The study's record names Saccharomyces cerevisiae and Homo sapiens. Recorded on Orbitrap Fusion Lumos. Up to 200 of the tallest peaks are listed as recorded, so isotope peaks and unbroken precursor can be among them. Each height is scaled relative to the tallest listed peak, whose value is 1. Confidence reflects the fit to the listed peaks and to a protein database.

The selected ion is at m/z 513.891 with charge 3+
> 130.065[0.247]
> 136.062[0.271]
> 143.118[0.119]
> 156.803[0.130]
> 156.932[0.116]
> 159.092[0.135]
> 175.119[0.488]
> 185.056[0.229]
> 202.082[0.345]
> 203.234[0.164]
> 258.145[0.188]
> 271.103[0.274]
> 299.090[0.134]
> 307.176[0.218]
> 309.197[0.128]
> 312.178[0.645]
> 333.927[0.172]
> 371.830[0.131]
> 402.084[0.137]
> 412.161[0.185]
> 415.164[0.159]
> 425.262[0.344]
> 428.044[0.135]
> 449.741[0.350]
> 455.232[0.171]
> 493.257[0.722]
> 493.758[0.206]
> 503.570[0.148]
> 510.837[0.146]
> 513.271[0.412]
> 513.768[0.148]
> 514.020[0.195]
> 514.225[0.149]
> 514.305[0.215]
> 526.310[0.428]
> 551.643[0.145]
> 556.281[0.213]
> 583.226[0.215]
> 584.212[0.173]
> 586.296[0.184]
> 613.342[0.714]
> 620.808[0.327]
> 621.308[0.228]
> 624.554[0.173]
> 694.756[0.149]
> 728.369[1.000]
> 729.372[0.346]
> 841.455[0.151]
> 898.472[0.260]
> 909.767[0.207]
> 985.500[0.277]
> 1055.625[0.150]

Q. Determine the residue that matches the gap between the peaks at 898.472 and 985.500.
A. A gap of 87.028 fits serine (S), residue mass 87.032.

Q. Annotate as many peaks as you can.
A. 175.119 (y1 +R), 312.178 (y2 +H), 425.262 (y3 +L), 526.310 (y4 +T), 613.342 (y5 +S), 307.176 (y5++), 728.369 (y6 +D), 841.455 (y7 +L), 898.472 (y8 +G), 449.741 (y8++), 985.500 (y9 +S), 493.257 (y9++), 586.296 (y10++ +W), 202.082 (b2 +SN), 620.808 (y11-H3PO4++), 185.056 (b2-NH3), 271.103 (b3-H3PO4), 258.145 (int(SGL)), 159.092 (immonium W), 493.758 (y9++ iso1), 621.308 (y11-H3PO4++ iso1), 729.372 (y6 iso1)

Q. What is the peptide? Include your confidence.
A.
#1 SNS[Phospho]WSGLDSTLHR (prob. 98%)